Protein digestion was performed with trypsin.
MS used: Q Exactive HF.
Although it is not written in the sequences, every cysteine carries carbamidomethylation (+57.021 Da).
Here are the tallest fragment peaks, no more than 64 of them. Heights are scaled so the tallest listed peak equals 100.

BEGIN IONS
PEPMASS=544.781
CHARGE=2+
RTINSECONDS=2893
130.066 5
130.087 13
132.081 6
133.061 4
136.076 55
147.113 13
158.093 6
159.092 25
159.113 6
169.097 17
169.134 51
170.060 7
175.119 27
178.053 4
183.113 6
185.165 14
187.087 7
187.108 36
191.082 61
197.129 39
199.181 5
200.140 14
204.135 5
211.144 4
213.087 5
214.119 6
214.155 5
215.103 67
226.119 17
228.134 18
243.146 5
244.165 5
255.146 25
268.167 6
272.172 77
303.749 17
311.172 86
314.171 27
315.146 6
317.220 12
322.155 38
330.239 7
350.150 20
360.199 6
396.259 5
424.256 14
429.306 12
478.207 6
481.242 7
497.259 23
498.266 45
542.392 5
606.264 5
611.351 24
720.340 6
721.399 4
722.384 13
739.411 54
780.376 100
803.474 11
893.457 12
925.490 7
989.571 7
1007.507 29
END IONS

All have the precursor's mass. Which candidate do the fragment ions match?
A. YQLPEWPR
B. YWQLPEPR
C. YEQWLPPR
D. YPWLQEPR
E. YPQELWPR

Option B: YWQLPEPR. b and y ions matched: 3 for A, 8 for B, 4 for C, 3 for D and 3 for E.

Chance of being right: 99%
Peak annotations: 136.08 is Y immonium; 158.09 is y1-NH3; 159.09 is W immonium; 175.12 is y1; 255.15 is y2-NH3; 272.17 is y2; 322.16 is a2; 350.15 is b2; 478.21 is b3; 481.24 is y4-NH3; 498.27 is y4; 611.35 is y5; 721.40 is y6-H2O; 722.38 is y6-NH3; 739.41 is y6; 925.49 is y7